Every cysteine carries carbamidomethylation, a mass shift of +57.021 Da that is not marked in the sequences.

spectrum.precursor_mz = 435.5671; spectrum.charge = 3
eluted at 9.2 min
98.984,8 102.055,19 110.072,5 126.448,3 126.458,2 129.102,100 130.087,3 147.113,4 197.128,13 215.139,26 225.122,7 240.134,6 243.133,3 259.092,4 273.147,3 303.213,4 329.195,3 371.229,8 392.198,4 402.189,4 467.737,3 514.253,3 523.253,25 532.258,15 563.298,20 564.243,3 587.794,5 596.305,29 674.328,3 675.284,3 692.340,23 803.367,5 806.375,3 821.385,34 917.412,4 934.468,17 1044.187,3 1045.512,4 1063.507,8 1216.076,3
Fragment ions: 147.113 (y(1)), 303.213 (y(2)), 563.298 (y(4)), 692.340 (y(5)), 821.385 (y(6)), 934.468 (y(7)), 467.737 (y(7)++), 1063.507 (y(8)), 532.258 (y(8)++), 596.305 (y(9)++), 371.229 (b(3)), 129.102 (y(1)-H2O), 130.087 (y(1)-NH3), 273.147 (y(4)-H2O++), 674.328 (y(5)-H2O), 803.367 (y(6)-H2O), 402.189 (y(6)-H2O++), 523.253 (y(8)-H2O++), 587.794 (y(9)-NH3++), 215.139 (internal EI-CO), 225.122 (internal EI-H2O), 243.133 (internal EI), 259.092 (internal EE), 102.055 (E immonium)
Peptide: IKEIEEEMRK [99%]
Formula: C55H97N15O19S
Error: -0.9 ppm
Intensity explained: 84%
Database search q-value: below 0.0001
Source protein: GTP-binding protein 1 (SMACR_07557, A0A8S8ZZU3)
Residues: 8-17
Stretches of unproven order: E7-M8

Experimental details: The sample comes from Sordaria macrospora. The sample: strain: R19027 (wild type); genotype: wild type; genome: PRJNA391581; material: mycelium; time: 7 days; medium: BMM liquid medium; method: trypsin digestion, pH 8. The proteins were cleaved with trypsin.